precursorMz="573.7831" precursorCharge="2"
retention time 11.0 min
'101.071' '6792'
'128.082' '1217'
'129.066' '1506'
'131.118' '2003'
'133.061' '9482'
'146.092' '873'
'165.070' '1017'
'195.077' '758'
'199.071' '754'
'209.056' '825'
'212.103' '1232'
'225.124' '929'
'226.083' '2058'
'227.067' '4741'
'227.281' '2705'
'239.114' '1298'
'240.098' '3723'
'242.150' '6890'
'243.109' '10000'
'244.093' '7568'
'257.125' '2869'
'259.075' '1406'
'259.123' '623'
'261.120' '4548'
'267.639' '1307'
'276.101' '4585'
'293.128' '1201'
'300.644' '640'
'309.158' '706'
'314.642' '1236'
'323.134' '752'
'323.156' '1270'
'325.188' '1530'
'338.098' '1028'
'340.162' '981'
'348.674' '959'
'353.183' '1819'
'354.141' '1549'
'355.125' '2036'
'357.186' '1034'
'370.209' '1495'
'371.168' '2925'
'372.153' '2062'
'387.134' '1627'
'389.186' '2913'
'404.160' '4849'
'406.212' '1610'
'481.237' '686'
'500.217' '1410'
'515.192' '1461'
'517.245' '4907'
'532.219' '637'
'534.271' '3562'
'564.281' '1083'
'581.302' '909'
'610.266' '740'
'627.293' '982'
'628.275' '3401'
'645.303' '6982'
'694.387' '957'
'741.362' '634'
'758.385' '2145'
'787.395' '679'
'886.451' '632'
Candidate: LQM[Oxidation]QQLQQN (99%)
PTMs: oxidation on M3; Elemental formula: C46H79N15O17S; Theoretical neutral mass: 1145.5499 Da; Intensity explained: 57%; Bond coverage: 7 of 8; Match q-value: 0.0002; Specificity: one end was not made by the enzyme; Residues whose order the peaks leave open: L1-Q2
Annotation:
243.109	y2-18
133.061	y1
244.093	y2-17
645.303	b5
242.150	b2
101.071	imm. Q
517.245	b4
404.160	internal-QM[Oxidation]Q
261.120	y2
628.275	b5-17
371.168	y3-18
389.186	b3
758.385	b6
325.188	b3-64
370.209	internal-QQL
500.217	b4-17
627.293	b5-18
694.387	b6-64
225.124	b2-17
581.302	b5-64
532.219	internal-QM[Oxidation]QQ
741.362	b6-17
886.451	b7

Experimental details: Proteolysis was carried out with trypsin. Fragmentation mode: HCD.